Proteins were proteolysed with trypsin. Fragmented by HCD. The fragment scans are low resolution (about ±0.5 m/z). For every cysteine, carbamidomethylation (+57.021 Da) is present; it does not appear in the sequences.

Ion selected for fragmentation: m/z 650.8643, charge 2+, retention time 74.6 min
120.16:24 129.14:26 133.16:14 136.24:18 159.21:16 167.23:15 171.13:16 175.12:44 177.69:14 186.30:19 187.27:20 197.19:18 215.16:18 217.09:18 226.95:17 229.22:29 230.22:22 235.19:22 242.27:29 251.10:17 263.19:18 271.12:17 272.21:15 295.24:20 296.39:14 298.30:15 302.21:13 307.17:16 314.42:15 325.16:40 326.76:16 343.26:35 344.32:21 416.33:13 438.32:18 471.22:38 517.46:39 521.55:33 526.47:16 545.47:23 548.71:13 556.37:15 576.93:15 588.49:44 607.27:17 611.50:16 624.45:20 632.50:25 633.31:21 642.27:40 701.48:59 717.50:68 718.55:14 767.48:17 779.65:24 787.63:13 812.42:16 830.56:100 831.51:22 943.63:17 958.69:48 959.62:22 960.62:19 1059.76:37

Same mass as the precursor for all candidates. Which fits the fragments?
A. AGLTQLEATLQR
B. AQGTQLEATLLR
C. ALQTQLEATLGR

A (AGLTQLEATLQR). Totals of matched b and y ions: 12 for A, 2 for B and 2 for C.

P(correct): 0.99
Ion assignments:
129.14	b2
175.12	y1
242.27	b3
343.26	b4
416.33	y3
471.22	b5
517.46	y4
588.49	y5
642.27	prec-H2O^2
717.50	y6
718.55	y6 M+1
767.48	b8-NH3
830.56	y7
831.51	y7 M+1
958.69	y8
959.62	y8 M+1
1059.76	y9